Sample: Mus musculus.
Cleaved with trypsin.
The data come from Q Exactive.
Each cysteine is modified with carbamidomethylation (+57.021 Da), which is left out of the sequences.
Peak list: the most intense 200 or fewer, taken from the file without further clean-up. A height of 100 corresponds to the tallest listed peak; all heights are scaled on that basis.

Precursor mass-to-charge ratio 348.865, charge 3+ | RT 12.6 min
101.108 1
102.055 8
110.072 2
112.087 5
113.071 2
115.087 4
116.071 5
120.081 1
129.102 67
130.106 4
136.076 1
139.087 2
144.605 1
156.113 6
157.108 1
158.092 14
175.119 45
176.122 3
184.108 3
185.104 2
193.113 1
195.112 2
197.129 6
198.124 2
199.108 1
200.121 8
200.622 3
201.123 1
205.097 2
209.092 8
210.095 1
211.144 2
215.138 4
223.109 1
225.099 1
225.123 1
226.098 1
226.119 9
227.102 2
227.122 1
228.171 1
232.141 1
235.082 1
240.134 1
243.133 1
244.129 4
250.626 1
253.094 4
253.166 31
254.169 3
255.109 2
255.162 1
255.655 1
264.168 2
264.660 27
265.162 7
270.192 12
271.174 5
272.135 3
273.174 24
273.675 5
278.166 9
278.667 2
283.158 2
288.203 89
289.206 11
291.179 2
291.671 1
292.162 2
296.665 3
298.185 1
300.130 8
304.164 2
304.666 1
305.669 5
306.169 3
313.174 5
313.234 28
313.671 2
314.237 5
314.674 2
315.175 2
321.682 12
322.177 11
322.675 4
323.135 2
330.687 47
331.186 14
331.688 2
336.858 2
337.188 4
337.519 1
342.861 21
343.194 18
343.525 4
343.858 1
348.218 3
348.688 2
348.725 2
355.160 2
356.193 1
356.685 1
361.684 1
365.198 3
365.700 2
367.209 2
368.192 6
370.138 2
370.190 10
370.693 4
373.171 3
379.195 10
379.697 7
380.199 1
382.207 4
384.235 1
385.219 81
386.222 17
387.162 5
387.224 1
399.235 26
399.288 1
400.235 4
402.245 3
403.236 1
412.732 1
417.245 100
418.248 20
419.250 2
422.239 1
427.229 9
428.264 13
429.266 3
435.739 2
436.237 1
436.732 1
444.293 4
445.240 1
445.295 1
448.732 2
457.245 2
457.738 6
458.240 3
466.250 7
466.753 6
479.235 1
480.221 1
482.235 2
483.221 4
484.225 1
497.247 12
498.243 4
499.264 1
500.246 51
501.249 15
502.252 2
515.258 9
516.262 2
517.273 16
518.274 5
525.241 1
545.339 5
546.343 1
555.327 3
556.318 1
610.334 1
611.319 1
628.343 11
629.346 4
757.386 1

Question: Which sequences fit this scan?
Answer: LRDDKELR
Conf.: 0.99
Close rivals: n/a

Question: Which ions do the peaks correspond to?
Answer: 417.245: y3, 288.203: y2, 385.219: b3, 500.246: b4, 330.687: y5^2, 175.119: y1, 253.166: b2-NH3, 264.660: y4-NH3^2, 399.235: y3-H2O, 273.174: y4^2, 342.861: prec-H2O^3, 418.248: y3 isotope, 343.194: prec-H2O^3 isotope, 386.222: b3 isotope, 501.249: b4 isotope, 331.186: y5^2 isotope, 158.092: y1-NH3, 321.682: y5-H2O^2, 270.192: b2, 322.177: y5-NH3^2, 289.206: y2 isotope, 628.343: b5, 379.195: b6^2, 370.190: b6-H2O^2, 427.229: b7-NH3^2, 515.258: RDDK internal, 102.055: immonium E, 200.121: y3-H2O^2, 466.250: y7^2, 379.697: b6^2 isotope, 265.162: y4-NH3^2 isotope, 457.738: y7-NH3^2, 368.192: b3-NH3, 466.753: y7^2 isotope, 273.675: y4^2 isotope, 305.669: b5-H2O^2, 387.162: RDD internal, 271.174: y2-NH3, 112.087: immonium R-NH3, 545.339: y4, 343.525: prec-H2O^3 2nd isotope, 215.138: EL-CO internal, 244.129: DK internal, 629.346: b5 isotope, 483.221: b4-NH3, 400.235: y3-H2O isotope, 370.693: b6-H2O^2 isotope, 322.675: y5-NH3^2 isotope, 254.169: b2-NH3 isotope, 184.108: b3-H2O^2, 200.622: y3-H2O^2 isotope, 272.135: RD internal, 306.169: b5-H2O^2 isotope, 458.240: y7-NH3^2 isotope, 373.171: DKE internal, 176.122: y1 isotope, 516.262: RDDK internal isotope, 331.688: y5^2 2nd isotope, 482.235: b4-H2O, 435.739: b7^2, 314.674: b5^2, 367.209: b3-H2O, 419.250: y3 2nd isotope, 264.168: y4-H2O^2, 355.160: DKE-H2O internal, 502.252: b4 2nd isotope, 457.245: y7-H2O^2, 201.123: y3-H2O^2 2nd isotope, 144.605: y2^2, 225.123: EL-H2O internal, 157.108: y1-H2O, 243.133: EL internal, 343.858: prec-H2O^3 3rd isotope, 757.386: b6, 546.343: y4 isotope, 611.319: b5-NH3, 436.237: b7^2 isotope, 250.626: b4^2, 484.225: b4-NH3 isotope, 387.224: b3 2nd isotope, 610.334: b5-H2O, 193.113: b3^2, 380.199: b6^2 2nd isotope, 101.108: immonium K

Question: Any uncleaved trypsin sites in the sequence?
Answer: The number of missed sites is 2: after R2 and K5.